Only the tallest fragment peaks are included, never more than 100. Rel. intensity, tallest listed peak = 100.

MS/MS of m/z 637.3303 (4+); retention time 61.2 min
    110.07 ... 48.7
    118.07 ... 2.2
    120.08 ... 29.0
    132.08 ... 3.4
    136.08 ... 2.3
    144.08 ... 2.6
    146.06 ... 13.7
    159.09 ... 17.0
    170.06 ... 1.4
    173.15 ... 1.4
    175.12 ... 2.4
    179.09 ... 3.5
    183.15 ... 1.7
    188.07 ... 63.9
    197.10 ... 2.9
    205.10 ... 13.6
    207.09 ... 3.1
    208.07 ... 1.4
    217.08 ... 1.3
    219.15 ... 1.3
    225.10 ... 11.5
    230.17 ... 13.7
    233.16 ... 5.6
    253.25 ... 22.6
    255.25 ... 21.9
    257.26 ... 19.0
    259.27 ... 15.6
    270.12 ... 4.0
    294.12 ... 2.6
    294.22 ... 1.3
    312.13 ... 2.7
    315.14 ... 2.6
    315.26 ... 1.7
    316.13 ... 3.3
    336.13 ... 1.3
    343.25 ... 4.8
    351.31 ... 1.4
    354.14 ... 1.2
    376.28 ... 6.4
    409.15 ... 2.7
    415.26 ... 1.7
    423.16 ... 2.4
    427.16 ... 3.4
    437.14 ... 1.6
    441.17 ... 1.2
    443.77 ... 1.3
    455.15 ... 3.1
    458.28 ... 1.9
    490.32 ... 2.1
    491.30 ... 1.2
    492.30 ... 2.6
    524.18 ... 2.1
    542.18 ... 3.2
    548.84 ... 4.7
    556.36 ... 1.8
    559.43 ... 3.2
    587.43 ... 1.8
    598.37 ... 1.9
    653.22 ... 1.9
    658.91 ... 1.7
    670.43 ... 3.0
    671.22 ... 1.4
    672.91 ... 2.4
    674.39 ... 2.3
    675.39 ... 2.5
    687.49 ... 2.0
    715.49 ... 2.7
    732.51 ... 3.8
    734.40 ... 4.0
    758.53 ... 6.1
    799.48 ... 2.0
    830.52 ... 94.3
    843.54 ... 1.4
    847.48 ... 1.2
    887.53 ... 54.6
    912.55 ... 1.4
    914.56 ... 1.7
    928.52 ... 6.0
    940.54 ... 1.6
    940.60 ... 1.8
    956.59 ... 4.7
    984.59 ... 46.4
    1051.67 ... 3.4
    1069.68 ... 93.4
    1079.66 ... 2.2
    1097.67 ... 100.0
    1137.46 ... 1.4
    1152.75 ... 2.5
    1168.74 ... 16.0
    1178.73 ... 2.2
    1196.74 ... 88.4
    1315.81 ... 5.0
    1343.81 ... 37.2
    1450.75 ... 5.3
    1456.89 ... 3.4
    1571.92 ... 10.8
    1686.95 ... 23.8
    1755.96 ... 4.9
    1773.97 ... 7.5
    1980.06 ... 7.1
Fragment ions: y1 = 205.10, b1 = 587.43, b1^2 = 294.22, b2 = 715.49, b3 = 830.52, b4 = 887.53, b5 = 984.59, b6 = 1097.67, b7 = 1196.74, b8 = 1343.81, b9 = 1456.89, b10 = 1571.92, b11 = 1686.95, b12 = 1773.97, y2-H2O = 315.14, y2-NH3 = 316.13, b6-H2O = 1079.66, b7-H2O = 1178.73, b12-H2O = 1755.96, b14-H2O = 1980.06, a1 = 559.43, a2 = 687.49, a5 = 956.59, a6 = 1069.68, a7 = 1168.74, a8 = 1315.81, SH-CO internal = 197.10, SH-H2O internal = 207.09, SE internal = 217.08, SH internal = 225.10, SHS-H2O internal = 294.12, SHS internal = 312.13, HSE-H2O internal = 336.13, HSE internal = 354.14, DSHS internal = 427.16, SHSE internal = 441.17, DDSH internal = 455.15, Imm-H = 110.07, Imm-F = 120.08, Imm-W = 159.09, whole tag = 230.17
Top candidate: [TMT6plex]-K[TMT6plex]QDGPIVFIDDSHSESQW (prob. 0.99)
Chemical formula: C108[13C]8H174N26[15N]2O36
Mass error: +2.6 ppm
Explained intensity: 72%
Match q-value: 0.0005
Protein match: Cupin type-1 domain-containing protein (KIW84_076090, A0A9D4VX01)
Residues: 172-189
Organism: Pisum sativum
Neutral mass: 2545.292 Da
Specificity: one end was not made by the enzyme

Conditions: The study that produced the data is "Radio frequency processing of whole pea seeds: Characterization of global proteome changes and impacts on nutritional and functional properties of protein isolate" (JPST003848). The material is from Lathyrus oleraceus subsp. oleraceus. Digestion: trypsin. For these measurements the instrument was Q Exactive.